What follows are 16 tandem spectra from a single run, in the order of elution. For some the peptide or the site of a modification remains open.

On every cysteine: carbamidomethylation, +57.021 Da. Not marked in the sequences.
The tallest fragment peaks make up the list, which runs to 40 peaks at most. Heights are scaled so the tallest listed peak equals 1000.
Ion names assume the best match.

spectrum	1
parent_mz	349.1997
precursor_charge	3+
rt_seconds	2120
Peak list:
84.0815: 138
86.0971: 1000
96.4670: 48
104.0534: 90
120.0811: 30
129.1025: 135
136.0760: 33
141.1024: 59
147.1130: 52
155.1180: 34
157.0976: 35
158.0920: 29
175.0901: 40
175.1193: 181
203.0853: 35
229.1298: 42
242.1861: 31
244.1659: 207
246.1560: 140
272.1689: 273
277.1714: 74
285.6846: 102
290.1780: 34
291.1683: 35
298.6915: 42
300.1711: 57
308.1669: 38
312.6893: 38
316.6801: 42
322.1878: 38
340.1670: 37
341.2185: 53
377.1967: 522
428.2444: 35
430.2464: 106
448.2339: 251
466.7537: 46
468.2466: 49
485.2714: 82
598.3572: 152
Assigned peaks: 175.1193 [y1]; 246.1560 [y2]; 377.1967 [y3]; 448.2339 [y4]; 466.7537 [y8++]; 242.1861 [b2]; 485.2714 [b4]; 598.3572 [b5]; 158.0920 [y1-NH3]; 229.1298 [y2-NH3]; 468.2466 [b4-NH3]; 291.1683 [b5-NH3++]; 175.0901 [int. AM-CO]; 203.0853 [int. AM]; 84.0815 [immonium K-NH3]; 86.0971 [immonium L/I]; 104.0534 [immonium M]
Call: LKENLAMAR - 0.99

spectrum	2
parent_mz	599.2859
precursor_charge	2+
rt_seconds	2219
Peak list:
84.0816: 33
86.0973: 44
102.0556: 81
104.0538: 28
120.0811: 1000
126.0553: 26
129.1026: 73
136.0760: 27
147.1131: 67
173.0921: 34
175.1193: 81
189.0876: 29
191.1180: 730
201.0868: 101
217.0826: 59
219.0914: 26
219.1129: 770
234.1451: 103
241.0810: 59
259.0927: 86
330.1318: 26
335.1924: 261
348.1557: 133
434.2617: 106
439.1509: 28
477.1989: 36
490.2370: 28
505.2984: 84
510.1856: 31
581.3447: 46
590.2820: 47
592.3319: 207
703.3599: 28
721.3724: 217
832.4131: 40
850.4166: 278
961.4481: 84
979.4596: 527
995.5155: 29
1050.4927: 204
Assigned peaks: 147.1131 [y1]; 234.1451 [y2]; 335.1924 [y3]; 434.2617 [y4]; 505.2984 [y5]; 592.3319 [y6]; 721.3724 [y7]; 850.4166 [y8]; 979.4596 [y9]; 490.2370 [y9++]; 1050.4927 [y10]; 219.1129 [b2]; 348.1557 [b3]; 477.1989 [b4]; 129.1026 [y1-H2O]; 703.3599 [y7-H2O]; 832.4131 [y8-H2O]; 961.4481 [y9-H2O]; 191.1180 [a2]; 590.2820 [parent-H2O++]; 173.0921 [int. AE-CO]; 189.0876 [int. TS]; 201.0868 [int. AE]; 217.0826 [int. ES]; 241.0810 [int. EE-H2O]; 259.0927 [int. EE]; 330.1318 [int. AEE]; 84.0816 [immonium K-NH3]; 102.0556 [immonium E]; 120.0811 [immonium F]
Call: FAEEESAVTSK - 0.99

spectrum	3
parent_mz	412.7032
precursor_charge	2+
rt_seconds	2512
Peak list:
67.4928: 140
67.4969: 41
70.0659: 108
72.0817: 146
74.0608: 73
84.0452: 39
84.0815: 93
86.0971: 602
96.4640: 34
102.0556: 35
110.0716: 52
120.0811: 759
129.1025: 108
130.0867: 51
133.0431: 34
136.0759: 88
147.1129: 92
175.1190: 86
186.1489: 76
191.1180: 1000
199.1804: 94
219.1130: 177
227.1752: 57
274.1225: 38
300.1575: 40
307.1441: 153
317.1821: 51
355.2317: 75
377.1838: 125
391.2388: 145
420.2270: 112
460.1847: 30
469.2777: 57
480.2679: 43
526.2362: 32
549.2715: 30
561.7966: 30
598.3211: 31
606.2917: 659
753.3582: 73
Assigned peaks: 147.1129 [y1]; 307.1441 [y2]; 420.2270 [y3]; 549.2715 [y4]; 606.2917 [y5]; 753.3582 [y6]; 377.1838 [y6++]; 219.1130 [b2]; 129.1025 [y1-H2O]; 130.0867 [y1-NH3]; 191.1180 [a2]; 274.1225 [int. LC]; 300.1575 [int. GEL]; 460.1847 [int. GELC]; 84.0452 [immonium E-H2O]; 84.0815 [immonium K-NH3]; 86.0971 [immonium L/I]; 102.0556 [immonium E]; 120.0811 [immonium F]; 133.0431 [immonium C(cam)]
Call: AFGELCK - 0.99

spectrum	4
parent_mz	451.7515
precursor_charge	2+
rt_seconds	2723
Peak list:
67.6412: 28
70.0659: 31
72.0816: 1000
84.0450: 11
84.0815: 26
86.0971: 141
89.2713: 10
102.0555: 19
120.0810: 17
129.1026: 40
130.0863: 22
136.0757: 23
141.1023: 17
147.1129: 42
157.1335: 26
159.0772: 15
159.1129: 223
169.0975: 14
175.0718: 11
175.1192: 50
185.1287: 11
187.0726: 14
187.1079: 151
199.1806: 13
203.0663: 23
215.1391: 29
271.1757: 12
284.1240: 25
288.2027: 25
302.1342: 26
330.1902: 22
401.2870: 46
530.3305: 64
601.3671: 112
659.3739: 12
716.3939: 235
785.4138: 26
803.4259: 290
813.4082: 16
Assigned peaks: 175.1192 [y1]; 288.2027 [y2]; 401.2870 [y3]; 530.3305 [y4]; 601.3671 [y5]; 716.3939 [y6]; 803.4259 [y7]; 187.1079 [b2]; 302.1342 [b3]; 271.1757 [y2-NH3]; 785.4138 [y7-H2O]; 169.0975 [b2-H2O]; 284.1240 [b3-H2O]; 159.1129 [a2]; 159.0772 [int. DA-CO]; 175.0718 [int. SD-CO]; 187.0726 [int. DA]; 203.0663 [int. SD]; 72.0816 [immonium V]; 84.0450 [immonium E-H2O]; 86.0971 [immonium L/I]; 102.0555 [immonium E]
Call: VSDAEILR - 0.99

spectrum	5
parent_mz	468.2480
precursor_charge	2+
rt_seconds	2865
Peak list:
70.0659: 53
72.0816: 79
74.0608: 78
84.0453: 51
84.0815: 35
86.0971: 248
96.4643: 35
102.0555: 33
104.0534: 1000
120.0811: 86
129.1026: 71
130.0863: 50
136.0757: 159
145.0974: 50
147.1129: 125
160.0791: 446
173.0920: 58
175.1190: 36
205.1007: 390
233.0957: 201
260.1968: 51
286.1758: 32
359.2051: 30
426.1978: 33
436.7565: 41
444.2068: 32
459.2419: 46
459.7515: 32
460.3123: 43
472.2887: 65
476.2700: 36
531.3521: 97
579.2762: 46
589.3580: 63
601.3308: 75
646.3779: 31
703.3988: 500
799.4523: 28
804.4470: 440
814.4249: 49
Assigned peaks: 147.1129 [y1]; 260.1968 [y2]; 460.3123 [y4]; 531.3521 [y5]; 646.3779 [y6]; 703.3988 [y7]; 804.4470 [y8]; 233.0957 [b2]; 129.1026 [y1-H2O]; 130.0863 [y1-NH3]; 205.1007 [a2]; 459.2419 [parent-H2O++]; 74.0608 [immonium T]; 84.0815 [immonium K-NH3]; 86.0971 [immonium L/I]; 104.0534 [immonium M]
Call: MTGDASLLK - 0.99

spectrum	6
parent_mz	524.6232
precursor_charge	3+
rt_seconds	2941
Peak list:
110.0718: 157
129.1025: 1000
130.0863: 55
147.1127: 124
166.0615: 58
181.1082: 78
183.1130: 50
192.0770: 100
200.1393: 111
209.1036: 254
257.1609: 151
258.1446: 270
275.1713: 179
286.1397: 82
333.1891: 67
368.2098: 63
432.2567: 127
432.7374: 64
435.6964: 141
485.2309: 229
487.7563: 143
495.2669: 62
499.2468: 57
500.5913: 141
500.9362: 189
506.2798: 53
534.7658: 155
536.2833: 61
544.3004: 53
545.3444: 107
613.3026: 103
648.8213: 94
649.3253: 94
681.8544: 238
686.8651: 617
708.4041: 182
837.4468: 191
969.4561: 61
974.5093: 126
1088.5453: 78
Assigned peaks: 333.1891 [y3]; 432.2567 [y4]; 545.3444 [y5]; 708.4041 [y6]; 837.4468 [y7]; 974.5093 [y8]; 487.7563 [y8++]; 544.3004 [y9++]; 686.8651 [y12++]; 200.1393 [b2]; 257.1609 [b3]; 368.2098 [b7++]; 432.7374 [b8++]; 183.1130 [b2-NH3]; 258.1446 [int. VTG]; 286.1397 [int. GEV]; 110.0718 [immonium H]
Call: AKGEVLHEYIVTGR - 0.99

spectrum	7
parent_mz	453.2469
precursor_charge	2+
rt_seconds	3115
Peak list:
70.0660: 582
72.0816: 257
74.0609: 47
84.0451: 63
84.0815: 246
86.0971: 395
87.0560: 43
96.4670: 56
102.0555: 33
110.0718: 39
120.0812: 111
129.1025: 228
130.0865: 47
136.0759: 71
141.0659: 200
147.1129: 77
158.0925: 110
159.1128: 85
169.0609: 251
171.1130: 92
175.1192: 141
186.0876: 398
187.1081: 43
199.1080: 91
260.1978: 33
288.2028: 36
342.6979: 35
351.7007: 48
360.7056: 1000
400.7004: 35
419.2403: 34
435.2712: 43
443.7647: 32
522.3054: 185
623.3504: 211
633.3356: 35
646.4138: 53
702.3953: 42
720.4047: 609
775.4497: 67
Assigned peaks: 175.1192 [y1]; 288.2028 [y2]; 435.2712 [y3]; 522.3054 [y4]; 623.3504 [y5]; 720.4047 [y6]; 360.7056 [y6++]; 186.0876 [b2]; 702.3953 [y6-H2O]; 351.7007 [y6-H2O++]; 169.0609 [b2-NH3]; 158.0925 [a2]; 171.1130 [int. PT-CO]; 199.1080 [int. PT]; 70.0660 [immonium P]; 74.0609 [immonium T]; 86.0971 [immonium L/I]; 87.0560 [immonium N]; 120.0812 [immonium F]
Call: ANPTSFIR - 0.99

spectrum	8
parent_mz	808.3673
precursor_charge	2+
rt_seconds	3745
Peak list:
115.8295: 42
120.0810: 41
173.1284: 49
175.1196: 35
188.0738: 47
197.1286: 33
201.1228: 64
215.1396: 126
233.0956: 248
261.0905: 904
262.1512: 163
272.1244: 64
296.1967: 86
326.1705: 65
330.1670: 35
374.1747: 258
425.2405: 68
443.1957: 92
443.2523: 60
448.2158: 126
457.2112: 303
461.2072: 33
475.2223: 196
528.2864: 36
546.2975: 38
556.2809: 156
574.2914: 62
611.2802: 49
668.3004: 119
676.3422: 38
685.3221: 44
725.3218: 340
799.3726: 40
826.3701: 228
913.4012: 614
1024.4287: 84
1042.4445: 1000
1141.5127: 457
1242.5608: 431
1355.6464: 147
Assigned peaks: 175.1196 [y1]; 262.1512 [y2]; 448.2158 [y4]; 611.2802 [y5]; 668.3004 [y6]; 725.3218 [y7]; 826.3701 [y8]; 913.4012 [y9]; 1042.4445 [y10]; 1141.5127 [y11]; 1242.5608 [y12]; 1355.6464 [y13]; 261.0905 [b2]; 374.1747 [b3]; 475.2223 [b4]; 574.2914 [b5]; 1024.4287 [y10-H2O]; 556.2809 [b5-H2O]; 685.3221 [b6-H2O]; 233.0956 [a2]; 546.2975 [a5]; 173.1284 [int. TV-CO]; 197.1286 [int. LT-H2O]; 201.1228 [int. TV]; 215.1396 [int. LT]; 330.1670 [int. TVE]; 443.2523 [int. ELTV]
Call: MELTVESTGGYGESR - 0.99

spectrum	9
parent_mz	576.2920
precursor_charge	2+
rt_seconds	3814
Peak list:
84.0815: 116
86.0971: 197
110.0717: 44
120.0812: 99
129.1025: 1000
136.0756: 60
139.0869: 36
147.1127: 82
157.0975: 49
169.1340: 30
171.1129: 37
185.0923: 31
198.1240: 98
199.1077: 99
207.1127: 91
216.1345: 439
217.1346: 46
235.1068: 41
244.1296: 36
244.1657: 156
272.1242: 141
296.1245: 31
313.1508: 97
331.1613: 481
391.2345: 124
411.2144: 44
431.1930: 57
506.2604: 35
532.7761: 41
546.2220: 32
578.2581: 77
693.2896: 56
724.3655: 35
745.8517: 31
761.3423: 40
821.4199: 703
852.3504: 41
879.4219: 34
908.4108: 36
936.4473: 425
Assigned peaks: 147.1127 [y1]; 244.1657 [y2]; 391.2345 [y3]; 506.2604 [y4]; 724.3655 [y6]; 821.4199 [y7]; 411.2144 [y7++]; 936.4473 [y8]; 532.7761 [y9++]; 216.1345 [b2]; 331.1613 [b3]; 761.3423 [b7]; 908.4108 [b8]; 129.1025 [y1-H2O]; 198.1240 [b2-H2O]; 199.1077 [b2-NH3]; 313.1508 [b3-H2O]; 244.1296 [int. KD]; 431.1930 [int. DPFA]; 578.2581 [int. PFADF]; 84.0815 [immonium K-NH3]; 120.0812 [immonium F]
Call: SKDPFADFPK - 0.99

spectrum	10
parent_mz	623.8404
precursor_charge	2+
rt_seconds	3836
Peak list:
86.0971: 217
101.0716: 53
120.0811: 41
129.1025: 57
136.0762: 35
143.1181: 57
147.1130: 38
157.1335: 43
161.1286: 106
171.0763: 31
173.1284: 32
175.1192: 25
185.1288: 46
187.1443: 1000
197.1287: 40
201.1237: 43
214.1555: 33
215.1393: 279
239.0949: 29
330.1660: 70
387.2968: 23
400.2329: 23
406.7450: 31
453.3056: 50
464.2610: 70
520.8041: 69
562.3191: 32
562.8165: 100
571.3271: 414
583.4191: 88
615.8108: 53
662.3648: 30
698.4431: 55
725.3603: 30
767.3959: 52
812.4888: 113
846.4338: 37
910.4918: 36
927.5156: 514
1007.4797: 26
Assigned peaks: 147.1130 [y1]; 846.4338 [y8]; 201.1237 [b2]; 129.1025 [y1-H2O]; 173.1284 [a2]; 86.0971 [immonium L/I]
Call: ISSIEVATPMAK - 0.60

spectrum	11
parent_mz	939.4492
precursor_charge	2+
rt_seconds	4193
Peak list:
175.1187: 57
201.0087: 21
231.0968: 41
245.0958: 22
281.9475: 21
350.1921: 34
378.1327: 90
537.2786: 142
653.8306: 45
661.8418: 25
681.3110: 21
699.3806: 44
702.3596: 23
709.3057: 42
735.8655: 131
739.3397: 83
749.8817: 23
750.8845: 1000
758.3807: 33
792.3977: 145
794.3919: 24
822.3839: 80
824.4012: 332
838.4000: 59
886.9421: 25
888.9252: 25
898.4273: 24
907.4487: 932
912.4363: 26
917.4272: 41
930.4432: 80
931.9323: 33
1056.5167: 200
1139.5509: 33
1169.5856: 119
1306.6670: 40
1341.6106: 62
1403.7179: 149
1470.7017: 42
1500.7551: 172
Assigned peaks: 175.1187 [y1]; 537.2786 [y4]; 739.3397 [y6]; 838.4000 [y7]; 1056.5167 [y9]; 1169.5856 [y10]; 1306.6670 [y11]; 653.8306 [y11++]; 1403.7179 [y12]; 702.3596 [y12++]; 1500.7551 [y13]; 750.8845 [y13++]; 824.4012 [y14++]; 888.9252 [y15++]; 231.0968 [b2]; 378.1327 [b3]; 709.3057 [b6]; 822.3839 [b7]; 1139.5509 [b10]; 1341.6106 [b12]; 792.3977 [y14-CH4SO++]; 758.3807 [b7-CH4SO]; 794.3919 [a7]; 907.4487 [parent-CH4SO++]; 930.4432 [parent-H2O++]; 245.0958 [int. M(ox)P]
Call: TEM(ox)PPHLFAVSDQAYR - 0.99

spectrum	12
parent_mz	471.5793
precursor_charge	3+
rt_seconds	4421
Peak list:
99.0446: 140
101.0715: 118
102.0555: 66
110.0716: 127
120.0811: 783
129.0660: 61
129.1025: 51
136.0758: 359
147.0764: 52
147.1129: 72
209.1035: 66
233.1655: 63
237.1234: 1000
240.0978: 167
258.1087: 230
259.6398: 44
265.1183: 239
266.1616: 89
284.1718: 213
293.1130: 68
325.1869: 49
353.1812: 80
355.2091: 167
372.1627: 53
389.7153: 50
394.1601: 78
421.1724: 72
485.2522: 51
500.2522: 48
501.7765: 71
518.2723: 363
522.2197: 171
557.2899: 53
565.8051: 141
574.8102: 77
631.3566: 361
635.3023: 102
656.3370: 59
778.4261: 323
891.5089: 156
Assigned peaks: 147.1129 [y1]; 284.1718 [y2]; 355.2091 [y3]; 518.2723 [y4]; 259.6398 [y4++]; 631.3566 [y5]; 778.4261 [y6]; 389.7153 [y6++]; 891.5089 [y7]; 574.8102 [y9++]; 656.3370 [y10++]; 265.1183 [b2]; 394.1601 [b3]; 522.2197 [b4]; 635.3023 [b5]; 129.1025 [y1-H2O]; 266.1616 [y2-H2O]; 501.7765 [y8-NH3++]; 565.8051 [y9-H2O++]; 237.1234 [a2]; 209.1035 [int. AH]; 240.0978 [int. EQ-H2O]; 258.1087 [int. EQ]; 293.1130 [int. YE]; 421.1724 [int. YEQ]; 485.2522 [int. LYAH]; 101.0715 [immonium Q]; 102.0555 [immonium E]; 110.0716 [immonium H]; 120.0811 [immonium F]; 136.0758 [immonium Y]
Call: TYEQIFLYAHK - 0.99

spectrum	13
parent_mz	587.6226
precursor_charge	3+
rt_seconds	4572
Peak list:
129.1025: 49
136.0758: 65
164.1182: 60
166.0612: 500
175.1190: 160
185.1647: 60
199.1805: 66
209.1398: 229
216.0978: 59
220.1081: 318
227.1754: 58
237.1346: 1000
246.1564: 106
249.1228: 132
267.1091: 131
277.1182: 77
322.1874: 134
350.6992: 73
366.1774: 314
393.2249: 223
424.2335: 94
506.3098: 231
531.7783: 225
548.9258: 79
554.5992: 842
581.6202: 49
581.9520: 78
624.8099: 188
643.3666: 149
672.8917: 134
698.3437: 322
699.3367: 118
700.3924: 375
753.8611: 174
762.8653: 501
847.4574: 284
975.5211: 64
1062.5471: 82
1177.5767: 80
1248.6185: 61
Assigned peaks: 175.1190 [y1]; 246.1564 [y2]; 393.2249 [y3]; 506.3098 [y4]; 643.3666 [y5]; 322.1874 [y5++]; 700.3924 [y6]; 350.6992 [y6++]; 847.4574 [y7]; 424.2335 [y7++]; 975.5211 [y8]; 1062.5471 [y9]; 531.7783 [y9++]; 1177.5767 [y10]; 1248.6185 [y11]; 624.8099 [y11++]; 698.3437 [y12++]; 762.8653 [y13++]; 554.5992 [y14+++]; 237.1346 [b2]; 366.1774 [b3]; 753.8611 [y13-H2O++]; 209.1398 [a2]; 581.6202 [parent-H2O+++]; 581.9520 [parent-NH3+++]; 216.0978 [int. SQ]; 249.1228 [int. EF-CO]; 267.1091 [int. HE]; 277.1182 [int. EF]
Call: VHEFADSQFGHLFAR - 0.99

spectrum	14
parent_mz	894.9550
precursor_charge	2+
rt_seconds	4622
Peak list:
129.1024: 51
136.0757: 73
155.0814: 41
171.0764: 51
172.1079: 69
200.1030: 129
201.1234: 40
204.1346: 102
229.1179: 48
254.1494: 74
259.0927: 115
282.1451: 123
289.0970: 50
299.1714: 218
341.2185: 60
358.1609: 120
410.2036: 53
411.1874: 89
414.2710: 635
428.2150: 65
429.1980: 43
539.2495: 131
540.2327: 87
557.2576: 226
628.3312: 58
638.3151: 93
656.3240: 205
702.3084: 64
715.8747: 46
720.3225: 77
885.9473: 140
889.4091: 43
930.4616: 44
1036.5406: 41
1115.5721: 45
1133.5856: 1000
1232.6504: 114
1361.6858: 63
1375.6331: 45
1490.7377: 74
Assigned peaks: 204.1346 [y2]; 414.2710 [y4]; 1036.5406 [y10]; 1133.5856 [y11]; 1232.6504 [y12]; 1361.6858 [y13]; 1490.7377 [y14]; 200.1030 [b2]; 299.1714 [b3]; 428.2150 [b4]; 557.2576 [b5]; 656.3240 [b6]; 1375.6331 [b13]; 129.1024 [y1-H2O]; 1115.5721 [y11-H2O]; 282.1451 [b3-NH3]; 410.2036 [b4-H2O]; 411.1874 [b4-NH3]; 539.2495 [b5-H2O]; 540.2327 [b5-NH3]; 638.3151 [b6-H2O]; 172.1079 [a2]; 628.3312 [a6]; 885.9473 [parent-H2O++]; 201.1234 [int. SI]; 229.1179 [int. VE]; 259.0927 [int. EE]; 358.1609 [int. VEE]; 429.1980 [int. AVEE]; 136.0757 [immonium Y]
Call: QAVEEVPSGDYSIPIGK - 0.99

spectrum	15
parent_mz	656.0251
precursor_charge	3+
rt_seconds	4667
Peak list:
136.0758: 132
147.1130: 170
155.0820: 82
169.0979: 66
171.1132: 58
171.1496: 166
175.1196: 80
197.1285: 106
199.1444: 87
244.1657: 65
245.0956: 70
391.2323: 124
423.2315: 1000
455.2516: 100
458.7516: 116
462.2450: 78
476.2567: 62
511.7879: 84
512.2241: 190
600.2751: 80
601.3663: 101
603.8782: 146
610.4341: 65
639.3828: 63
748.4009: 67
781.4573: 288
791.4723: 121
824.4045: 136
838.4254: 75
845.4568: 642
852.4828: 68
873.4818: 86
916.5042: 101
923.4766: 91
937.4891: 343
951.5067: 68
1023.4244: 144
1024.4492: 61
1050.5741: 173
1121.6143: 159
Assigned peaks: 147.1130 [y1]; 601.3663 [y6]; 748.4009 [y7]; 845.4568 [y8]; 423.2315 [y8++]; 458.7516 [y9++]; 199.1444 [b2]; 824.4045 [b7]; 937.4891 [b8]; 1050.5741 [b9]; 1121.6143 [b10]; 781.4573 [y8-CH4SO]; 391.2323 [y8-CH4SO++]; 171.1496 [a2]; 169.0979 [int. AP]; 171.1132 [int. AV]; 245.0956 [int. PM(ox)]
Call: VVSQHSWLLAPM(ox)AVNAVK - 0.90

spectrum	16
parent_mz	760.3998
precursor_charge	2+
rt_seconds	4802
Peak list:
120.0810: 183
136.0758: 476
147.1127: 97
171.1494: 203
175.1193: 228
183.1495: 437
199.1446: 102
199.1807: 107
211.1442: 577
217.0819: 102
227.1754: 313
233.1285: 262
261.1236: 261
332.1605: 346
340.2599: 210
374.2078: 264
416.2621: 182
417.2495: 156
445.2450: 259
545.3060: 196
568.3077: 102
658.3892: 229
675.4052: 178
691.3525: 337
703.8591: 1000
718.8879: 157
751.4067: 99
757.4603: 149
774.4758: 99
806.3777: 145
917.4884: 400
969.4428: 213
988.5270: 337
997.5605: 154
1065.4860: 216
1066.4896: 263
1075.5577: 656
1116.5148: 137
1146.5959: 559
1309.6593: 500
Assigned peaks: 175.1193 [y1]; 416.2621 [y3]; 545.3060 [y4]; 658.3892 [y5]; 757.4603 [y6]; 917.4884 [y7]; 988.5270 [y8]; 1075.5577 [y9]; 1146.5959 [y10]; 1309.6593 [y11]; 703.8591 [y12++]; 211.1442 [b2]; 374.2078 [b3]; 445.2450 [b4]; 183.1495 [a2]; 417.2495 [a4]; 233.1285 [int. PY-CO]; 261.1236 [int. PY]; 332.1605 [int. PYA]; 136.0758 [immonium Y]
Call: LPYASACVLELQR - 0.99

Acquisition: Organisms in this study: Caenorhabditis briggsae and Pristionchus pacificus. The study tests whether the nematode GTSF-1 binds the RNA-dependent RNA polymerase RRF-3, rather than PIWI, across nematode species, and maps the binding domain. Immunoprecipitation with mass spectrometry of GTSF-1 from gravid adult lysates of C. briggsae and P. pacificus was compared with rabbit IgG control pull-downs or gtsf-1 deletion animals, with 4 biological replicates. Experimental condition: material: whole animals (gravid adults); genotype: wild type; treatment: IgG control (rabbit IgG); time: adult; extract: immunoprecipitation. The proteins were cleaved with trypsin. Acquired on Q Exactive Plus with HCD.